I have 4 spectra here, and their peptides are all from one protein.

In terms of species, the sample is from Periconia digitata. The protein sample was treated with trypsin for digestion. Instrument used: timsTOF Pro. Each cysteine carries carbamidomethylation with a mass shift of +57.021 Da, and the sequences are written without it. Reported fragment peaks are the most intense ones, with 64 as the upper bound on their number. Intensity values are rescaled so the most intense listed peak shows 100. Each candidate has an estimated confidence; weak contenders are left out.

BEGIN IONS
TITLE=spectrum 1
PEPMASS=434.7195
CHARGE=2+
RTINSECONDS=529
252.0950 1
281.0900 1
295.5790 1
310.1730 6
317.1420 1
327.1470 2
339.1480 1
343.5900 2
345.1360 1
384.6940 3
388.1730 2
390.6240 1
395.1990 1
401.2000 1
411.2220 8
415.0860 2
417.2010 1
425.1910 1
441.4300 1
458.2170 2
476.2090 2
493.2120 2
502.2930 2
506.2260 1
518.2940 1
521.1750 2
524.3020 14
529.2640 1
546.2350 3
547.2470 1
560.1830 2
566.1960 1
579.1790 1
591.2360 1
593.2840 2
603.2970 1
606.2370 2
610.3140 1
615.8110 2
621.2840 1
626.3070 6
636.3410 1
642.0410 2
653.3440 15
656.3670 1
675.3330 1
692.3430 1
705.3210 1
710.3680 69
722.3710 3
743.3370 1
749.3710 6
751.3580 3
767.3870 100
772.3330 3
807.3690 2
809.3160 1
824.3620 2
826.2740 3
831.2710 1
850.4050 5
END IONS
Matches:
- TGGEITYK (99%)
Ion assignments: {"y_2+ +YK": 310.1730, "y_3+ +T": 411.2220, "y_4+ +I": 524.3020, "y_5+ +E": 653.3440, "y_6+ +G": 710.3680, "y_7+ +G": 767.3870, "b_4+": 345.1360, "b_5+ +I": 458.2170, "y_7-H2O+": 749.3710, "a_4+": 317.1420, "GEIT internal": 401.2000}

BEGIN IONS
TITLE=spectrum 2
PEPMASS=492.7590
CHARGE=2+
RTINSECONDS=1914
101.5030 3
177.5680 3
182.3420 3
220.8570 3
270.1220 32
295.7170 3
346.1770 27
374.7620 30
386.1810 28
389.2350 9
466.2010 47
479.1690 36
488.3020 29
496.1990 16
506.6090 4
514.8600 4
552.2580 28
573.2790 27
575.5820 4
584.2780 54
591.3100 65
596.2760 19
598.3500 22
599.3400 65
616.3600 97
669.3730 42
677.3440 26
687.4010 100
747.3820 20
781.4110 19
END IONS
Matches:
- [Gln->pyro-Glu]-QWAQVIEK (98%)
Ion assignments: {"y_3+ +IEK": 389.2350, "y_4+ +V": 488.3020, "y_5+ +Q": 616.3600, "y_6+ +A": 687.4010, "b_5+": 596.2760, "y_5-H2O+": 598.3500, "a_2+": 270.1220, "WAQ internal": 386.1810}

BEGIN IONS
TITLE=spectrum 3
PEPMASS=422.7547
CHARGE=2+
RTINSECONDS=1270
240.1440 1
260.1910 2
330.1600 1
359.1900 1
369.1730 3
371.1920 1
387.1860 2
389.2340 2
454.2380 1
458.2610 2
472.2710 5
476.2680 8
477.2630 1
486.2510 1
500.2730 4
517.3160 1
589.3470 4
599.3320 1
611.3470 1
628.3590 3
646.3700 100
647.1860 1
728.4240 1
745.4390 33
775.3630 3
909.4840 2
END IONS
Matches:
- VVGLSELK (99%)
Ion assignments: {"y_2+ +LK": 260.1910, "y_3+ +E": 389.2340, "y_4+ +S": 476.2680, "y_5+ +L": 589.3470, "y_6+ +G": 646.3700, "y_7+ +V": 745.4390, "y_4-H2O+": 458.2610, "y_6-H2O+": 628.3590, "y_7-NH3+": 728.4240, "LSE internal": 330.1600, "GLSE internal": 387.1860}

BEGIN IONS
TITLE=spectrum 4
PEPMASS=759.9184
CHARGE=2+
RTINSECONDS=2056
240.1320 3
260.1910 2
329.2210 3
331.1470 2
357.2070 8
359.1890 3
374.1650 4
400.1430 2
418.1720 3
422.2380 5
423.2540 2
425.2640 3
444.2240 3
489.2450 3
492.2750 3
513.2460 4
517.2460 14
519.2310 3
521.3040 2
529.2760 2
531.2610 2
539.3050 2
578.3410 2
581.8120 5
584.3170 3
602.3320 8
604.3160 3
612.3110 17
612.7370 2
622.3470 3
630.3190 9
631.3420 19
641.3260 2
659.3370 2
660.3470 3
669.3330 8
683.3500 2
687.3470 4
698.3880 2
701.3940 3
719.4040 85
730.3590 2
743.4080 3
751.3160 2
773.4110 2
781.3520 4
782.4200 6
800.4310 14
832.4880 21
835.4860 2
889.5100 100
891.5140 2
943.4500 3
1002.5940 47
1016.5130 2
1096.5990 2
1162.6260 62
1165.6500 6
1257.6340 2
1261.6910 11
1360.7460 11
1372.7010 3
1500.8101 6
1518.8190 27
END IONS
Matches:
- GTVVCIGLPAGAYLK (99%)
Ion assignments: {"y_2+ +LK": 260.1910, "y_3+ +Y": 423.2540, "y_6+ +AGA": 622.3470, "y_7+ +P": 719.4040, "y_8+ +L": 832.4880, "y_9+ +G": 889.5100, "y_10+ +I": 1002.5940, "y_11+ +C": 1162.6260, "y_11++": 581.8120, "y_12+ +V": 1261.6910, "y_12++": 631.3420, "y_13+ +V": 1360.7460, "b_4+": 357.2070, "b_5+ +C": 517.2460, "b_6+ +I": 630.3190, "b_7+ +G": 687.3470, "b_8+ +L": 800.4310, "b_12+": 1096.5990, "b_14+ +YL": 1372.7010, "b_3-H2O+": 240.1320, "b_6-H2O+": 612.3110, "b_7-H2O+": 669.3330, "b_8-H2O+": 782.4200, "a_5+": 489.2450, "a_6+": 602.3320, "parent+": 1518.8190, "CIGL internal": 444.2240}

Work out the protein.
alcohol dehydrogenase (PDIGIT_LOCUS2029, A0A9W4U311).

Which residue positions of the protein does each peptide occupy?
QWAQVIEK (9-16), TGGEITYK (17-24), GTVVCIGLPAGAYLK (268-282), VVGLSELK (324-331).

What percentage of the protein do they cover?
39 of the 352 residues, or 11%.